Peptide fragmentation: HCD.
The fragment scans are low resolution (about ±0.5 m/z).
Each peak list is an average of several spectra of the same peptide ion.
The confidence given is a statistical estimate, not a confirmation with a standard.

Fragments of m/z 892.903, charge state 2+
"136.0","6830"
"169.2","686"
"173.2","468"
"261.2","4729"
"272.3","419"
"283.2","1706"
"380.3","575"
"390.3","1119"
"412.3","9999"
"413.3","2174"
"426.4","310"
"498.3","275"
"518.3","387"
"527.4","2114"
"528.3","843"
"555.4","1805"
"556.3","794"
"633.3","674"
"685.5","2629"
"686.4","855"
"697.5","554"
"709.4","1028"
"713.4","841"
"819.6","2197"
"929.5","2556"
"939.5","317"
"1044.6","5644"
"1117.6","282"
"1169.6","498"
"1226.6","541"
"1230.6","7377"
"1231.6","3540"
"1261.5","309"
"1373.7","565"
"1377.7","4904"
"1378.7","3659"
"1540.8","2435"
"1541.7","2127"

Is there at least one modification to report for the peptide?
Yes, specifically carbamidomethylation on C9.

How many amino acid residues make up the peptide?
14 amino acid residues.

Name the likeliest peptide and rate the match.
{"FPYFWDEDC[+57.0215]LPAPK": 0.99}

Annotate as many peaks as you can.
136.0 = Y immonium, 380.3 = a3, 390.3 = b3-H2O, 412.3 = y4, 413.3 = y4 13C, 527.4 = a4, 555.4 = b4, 556.3 = b4 13C, 685.5 = y6, 686.4 = y6 13C, 713.4 = a5, 819.6 = y13^2, 929.5 = y8, 1044.6 = y9, 1230.6 = y10, 1231.6 = y10 13C, 1373.7 = b10, 1377.7 = y11, 1378.7 = y11 13C, 1540.8 = y12, 1541.7 = b12